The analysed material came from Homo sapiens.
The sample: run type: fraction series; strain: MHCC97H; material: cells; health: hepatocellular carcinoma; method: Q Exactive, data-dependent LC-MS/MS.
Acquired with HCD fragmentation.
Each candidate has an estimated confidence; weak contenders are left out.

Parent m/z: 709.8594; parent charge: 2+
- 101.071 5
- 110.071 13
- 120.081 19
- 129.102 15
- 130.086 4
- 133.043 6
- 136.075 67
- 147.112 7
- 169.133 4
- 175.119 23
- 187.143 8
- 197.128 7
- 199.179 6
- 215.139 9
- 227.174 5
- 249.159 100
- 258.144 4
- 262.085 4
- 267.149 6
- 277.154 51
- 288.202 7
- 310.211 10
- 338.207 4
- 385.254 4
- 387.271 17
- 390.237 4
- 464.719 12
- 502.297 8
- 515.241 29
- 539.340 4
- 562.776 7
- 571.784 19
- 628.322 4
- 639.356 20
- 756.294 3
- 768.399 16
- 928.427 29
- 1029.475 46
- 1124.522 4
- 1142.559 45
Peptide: YILTC(cam)EHDVLR
Est. probability: 0.99
Formula: C62H99N17O19S
Mass error: +1.3 ppm
Intensity explained: 86%
Protein: Neutral cholesterol ester hydrolase 1 (NCEH1, Q6PIU2)
Residues: 341-351
Order taken from the database: none
Peak labels: 110.07 immonium H, 133.04 immonium C(cam), 136.08 immonium Y, 175.12 y1, 187.14 internal LT-CO, 197.13 internal LT-H2O, 199.18 internal IL-CO, 215.14 internal LT, 227.17 internal IL, 249.16 a2, 262.09 internal TC(cam), 277.15 b2, 288.20 y2, 387.27 y3, 390.24 b3, 464.72 y7^2, 502.30 y4, 515.24 y8^2, 562.78 y9-H2O^2, 571.78 y9^2, 628.32 y10^2, 639.36 y5, 768.40 y6, 928.43 y7, 1029.48 y8, 1142.56 y9